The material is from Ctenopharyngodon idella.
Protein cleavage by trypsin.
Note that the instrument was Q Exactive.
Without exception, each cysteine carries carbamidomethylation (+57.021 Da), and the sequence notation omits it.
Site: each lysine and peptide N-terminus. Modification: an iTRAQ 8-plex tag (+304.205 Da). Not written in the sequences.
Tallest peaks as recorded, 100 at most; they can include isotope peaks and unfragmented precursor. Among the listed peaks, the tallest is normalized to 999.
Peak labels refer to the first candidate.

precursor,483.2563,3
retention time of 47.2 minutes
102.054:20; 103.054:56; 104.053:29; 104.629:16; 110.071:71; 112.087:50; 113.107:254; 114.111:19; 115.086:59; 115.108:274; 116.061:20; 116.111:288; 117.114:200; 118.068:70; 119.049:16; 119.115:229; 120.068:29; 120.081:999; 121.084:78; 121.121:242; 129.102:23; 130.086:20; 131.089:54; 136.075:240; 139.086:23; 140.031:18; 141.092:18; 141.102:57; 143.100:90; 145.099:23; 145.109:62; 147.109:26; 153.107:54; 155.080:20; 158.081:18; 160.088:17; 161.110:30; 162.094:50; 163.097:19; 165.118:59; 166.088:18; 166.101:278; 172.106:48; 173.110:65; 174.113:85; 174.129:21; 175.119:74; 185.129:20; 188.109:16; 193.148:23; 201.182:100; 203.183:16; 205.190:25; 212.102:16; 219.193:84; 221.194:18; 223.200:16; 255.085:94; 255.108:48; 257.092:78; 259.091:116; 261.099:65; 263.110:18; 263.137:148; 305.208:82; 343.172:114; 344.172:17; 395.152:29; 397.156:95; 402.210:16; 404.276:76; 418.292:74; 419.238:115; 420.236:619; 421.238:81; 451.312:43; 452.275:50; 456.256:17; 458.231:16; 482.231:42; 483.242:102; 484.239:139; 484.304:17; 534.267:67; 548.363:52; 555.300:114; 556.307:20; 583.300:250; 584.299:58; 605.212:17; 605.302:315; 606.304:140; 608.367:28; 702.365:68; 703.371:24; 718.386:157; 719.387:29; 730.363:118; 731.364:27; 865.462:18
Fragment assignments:
166.088 → y1
263.137 → y2
419.238 → y3
534.267 → y4
605.302 → y5
718.386 → y6
865.462 → y7
420.236 → b1
583.300 → b2
730.363 → b3
402.210 → y3-17
555.300 → a2
702.365 → a3
185.129 → IA internal
343.172 → ADR internal
456.256 → IADR internal
112.087 → R-17 immonium
136.075 → Y immonium
113.107 → reporter
114.111 → reporter
115.108 → reporter
116.111 → reporter
117.114 → reporter
119.115 → reporter
121.121 → reporter
344.172 → ADR internal M+1
421.238 → b1 M+1
556.307 → a2 M+1
584.299 → b2 M+1
606.304 → y5 M+1
703.371 → a3 M+1
719.387 → y6 M+1
731.364 → b3 M+1
Leading candidate: DYFIADRPF
Probability: 0.99
Modifications: only the fixed ones | Explained intensity: 50% | Species: Ctenopharyngodon idella | Neutral mass: 1446.747 Da | Termini: one end was not made by the enzyme